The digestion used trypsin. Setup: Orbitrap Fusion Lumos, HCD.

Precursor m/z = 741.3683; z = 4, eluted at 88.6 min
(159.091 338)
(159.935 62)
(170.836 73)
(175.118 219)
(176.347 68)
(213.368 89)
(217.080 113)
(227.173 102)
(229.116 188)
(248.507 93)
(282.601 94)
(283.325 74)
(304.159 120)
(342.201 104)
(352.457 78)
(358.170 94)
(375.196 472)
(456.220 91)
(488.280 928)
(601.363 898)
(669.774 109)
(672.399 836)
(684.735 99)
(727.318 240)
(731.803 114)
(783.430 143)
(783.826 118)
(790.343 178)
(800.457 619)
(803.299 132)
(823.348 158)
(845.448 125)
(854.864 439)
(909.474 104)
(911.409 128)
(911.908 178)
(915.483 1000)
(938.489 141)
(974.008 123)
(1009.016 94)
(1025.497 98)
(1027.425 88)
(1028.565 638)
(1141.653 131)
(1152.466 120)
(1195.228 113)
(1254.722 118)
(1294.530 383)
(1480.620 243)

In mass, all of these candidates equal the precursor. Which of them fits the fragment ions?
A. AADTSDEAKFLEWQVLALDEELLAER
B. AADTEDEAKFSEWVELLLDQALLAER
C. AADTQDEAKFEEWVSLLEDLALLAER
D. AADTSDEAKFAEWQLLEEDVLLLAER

B = AADTEDEAKFSEWVELLLDQALLAER. The counts of b and y ions that match are 5 for A, 17 for B, 6 for C and 5 for D.

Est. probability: 0.99
Annotation: 175.118 is y1 | 304.159 is y2 | 375.196 is y3 | 488.280 is y4 | 601.363 is y5 | 672.399 is y6 | 800.457 is y7 | 915.483 is y8 | 1028.565 is y9 | 1141.653 is y10 | 1254.722 is y11 | 803.299 is b8 | 1294.530 is b12 | 1480.620 is b13 | 790.343 is b14(2+) | 854.864 is b15(2+) | 911.409 is b16(2+) | 358.170 is y3-17 | 783.430 is y7-17 | 731.803 is b13-18(2+) | 217.080 is internal DT | 227.173 is internal LL | 229.116 is internal VE | 342.201 is internal VEL | 159.091 is immonium W | 911.908 is b16(2+) 13C